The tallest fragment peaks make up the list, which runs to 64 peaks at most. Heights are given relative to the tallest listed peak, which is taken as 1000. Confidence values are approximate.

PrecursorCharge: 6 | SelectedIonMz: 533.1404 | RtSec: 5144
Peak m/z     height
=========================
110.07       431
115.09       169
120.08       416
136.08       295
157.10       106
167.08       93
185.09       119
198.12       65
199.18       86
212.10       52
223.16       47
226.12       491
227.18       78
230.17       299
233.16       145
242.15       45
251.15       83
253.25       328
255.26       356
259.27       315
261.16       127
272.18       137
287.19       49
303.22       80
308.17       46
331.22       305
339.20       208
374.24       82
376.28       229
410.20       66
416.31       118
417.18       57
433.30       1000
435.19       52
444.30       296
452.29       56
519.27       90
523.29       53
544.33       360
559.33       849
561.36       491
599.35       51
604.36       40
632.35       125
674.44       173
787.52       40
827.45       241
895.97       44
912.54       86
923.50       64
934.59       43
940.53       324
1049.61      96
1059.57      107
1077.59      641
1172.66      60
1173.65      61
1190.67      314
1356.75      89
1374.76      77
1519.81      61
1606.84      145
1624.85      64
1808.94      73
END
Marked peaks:
| m/z | ion |
|---|---|
| 376.28 | y(1) +K(tmt) |
| 433.30 | y(2) +G |
| 561.36 | y(3) +Q |
| 674.44 | y(4) +I |
| 787.52 | y(5) +I |
| 934.59 | y(6) +F |
| 331.22 | b(1) +(tmt)-T |
| 444.30 | b(2) +I |
| 559.33 | b(3) +D |
| 827.45 | b(6) +PNG |
| 940.53 | b(7) +L |
| 1077.59 | b(8) +H |
| 1190.67 | b(9) +L |
| 1374.76 | b(11) +PS |
| 1624.85 | b(13) +YS |
| 1808.94 | b(15) +PS |
| 544.33 | y(3)-NH3 |
| 923.50 | b(7)-NH3 |
| 1172.66 | b(9)-H2O |
| 1173.65 | b(9)-NH3 |
| 1356.75 | b(11)-H2O |
| 1519.81 | b(12)-H2O |
| 1606.84 | b(13)-H2O |
| 895.97 | b(15)-H2O²⁺ |
| 303.22 | a(1) |
| 416.31 | a(2) |
| 912.54 | a(7) |
| 157.10 | int(PS-CO) |
| 167.08 | int(PS-H2O) |
| 185.09 | int(PS) |
| 198.12 | int(PQ-CO) |
| 199.18 | int(LI-CO) |
| 212.10 | int(PN) |
| 223.16 | int(LH-CO) |
| 226.12 | int(PQ) |
| 227.18 | int(LI) |
| 233.16 | int(IF-CO) |
| 242.15 | int(QL) |
| 251.15 | int(LH) |
| 261.16 | int(IF) |
| 308.17 | int(GLH) |
| 339.20 | int(PQL) |
| 374.24 | int(LIF) |
| 410.20 | int(PSPQ) |
| 435.19 | int(PSYS) |
| 452.29 | int(PQLI) |
| 519.27 | int(PNGLH) |
| 523.29 | int(PSPQL) |
| 599.35 | int(PQLIF) |
| 632.35 | int(PNGLHL) |
| 110.07 | imm(H) |
| 120.08 | imm(F) |
| 136.08 | imm(Y) |
| 230.17 | whole tag |
Peptide candidates: {"(tmt)-TIDPNGLHLPSYSPSPQLIFIIQGK(tmt)": "very strong, 99%"}
Modifications: a TMT 6/10/11-plex tag on the N-terminus and a TMT 6/10/11-plex tag on K25; Formula: C143[13C]8H239N33[15N]2O40; Error: +1.1 ppm; Intensity explained: 86%; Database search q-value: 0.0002; Stretches of unproven order: P4-G6, P10-S11, Y12-S13, P14-S15, P16-I19

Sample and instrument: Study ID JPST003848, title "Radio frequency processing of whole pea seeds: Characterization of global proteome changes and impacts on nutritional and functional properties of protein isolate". Taxon: Lathyrus oleraceus subsp. oleraceus. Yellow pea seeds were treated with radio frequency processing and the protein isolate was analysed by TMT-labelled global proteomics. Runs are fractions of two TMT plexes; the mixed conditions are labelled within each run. Sample conditions: material: seed protein isolate. Proteins were digested with trypsin. Instrument of acquisition: Q Exactive.